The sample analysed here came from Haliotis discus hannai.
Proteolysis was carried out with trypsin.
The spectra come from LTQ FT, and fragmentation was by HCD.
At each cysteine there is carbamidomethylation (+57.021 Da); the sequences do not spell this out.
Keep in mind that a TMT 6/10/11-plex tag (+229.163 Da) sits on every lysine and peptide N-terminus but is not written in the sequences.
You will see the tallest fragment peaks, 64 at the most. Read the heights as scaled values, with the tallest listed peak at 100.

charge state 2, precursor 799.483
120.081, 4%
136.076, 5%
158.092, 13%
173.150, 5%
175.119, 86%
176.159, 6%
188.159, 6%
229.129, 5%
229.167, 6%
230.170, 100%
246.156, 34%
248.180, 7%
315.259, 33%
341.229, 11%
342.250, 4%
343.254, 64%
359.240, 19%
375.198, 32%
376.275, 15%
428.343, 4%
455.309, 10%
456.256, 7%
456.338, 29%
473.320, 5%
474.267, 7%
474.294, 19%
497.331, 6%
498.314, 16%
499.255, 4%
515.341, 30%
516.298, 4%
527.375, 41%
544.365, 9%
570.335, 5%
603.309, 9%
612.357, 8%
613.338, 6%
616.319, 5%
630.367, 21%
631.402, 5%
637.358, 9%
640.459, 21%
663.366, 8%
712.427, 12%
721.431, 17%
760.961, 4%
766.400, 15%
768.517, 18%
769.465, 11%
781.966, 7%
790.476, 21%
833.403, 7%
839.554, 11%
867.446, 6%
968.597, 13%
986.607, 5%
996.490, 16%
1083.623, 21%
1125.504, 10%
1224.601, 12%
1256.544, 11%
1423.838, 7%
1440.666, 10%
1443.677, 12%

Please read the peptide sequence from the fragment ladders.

Converting the precursor at m/z 799.483 (2+) to neutral mass gives 1596.951 Da.

y series, C-terminal residue first, counted from water plus a proton (19.018):
y1 175.119: +156.101 = R
y? 515.341: +340.222 = an open gap
y? 630.367: +115.026 = a gap consistent with D
From the last y ion to the whole peptide (MH+): 967.59 = an open gap

b-ion series, N-terminus onward, starting at 1.007 (a proton):
b1 343.254: +342.247 = L/I with the terminal +229.16
b2 456.338: +113.084 = L/I
b3 527.375: +71.037 = A
b4 640.459: +113.084 = L/I
b5 768.517: +128.058 = Q
b6 839.554: +71.037 = A
b7 968.597: +129.043 = E
b8 1083.623: +115.026 = a gap consistent with D
b? 1423.838: +340.215 = an open gap
The whole peptide (MH+ - H2O) lies 156.11 above the last b ion, matching R

That gives LLALQAE(115.026 Da)(340.215 Da)R; these steps do not settle the rest. L = Leu or Ile.

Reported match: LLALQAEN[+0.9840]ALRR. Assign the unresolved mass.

N[+0.9840] weighs 115.027, for the gap of 115.026.
ALR weighs 340.222, for the gap of 340.215.
Its calculated mass is 1596.951 Da, and the precursor gives 1596.951.

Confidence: firm, 99%
Peak assignments:
158.092  y1-NH3
175.119  y1
230.170  intact tag
315.259  a1
341.229  internal ALR
343.254  b1
428.343  a2
456.256  internal N[+0.9840]ALR
456.338  b2
497.331  y4-H2O
498.314  y4-NH3
515.341  y4
527.375  b3
613.338  y5-NH3
630.367  y5
640.459  b4
712.427  b11++
768.517  b5
790.476  p-H2O++
839.554  b6
968.597  b7
1083.623  b8
1423.838  b11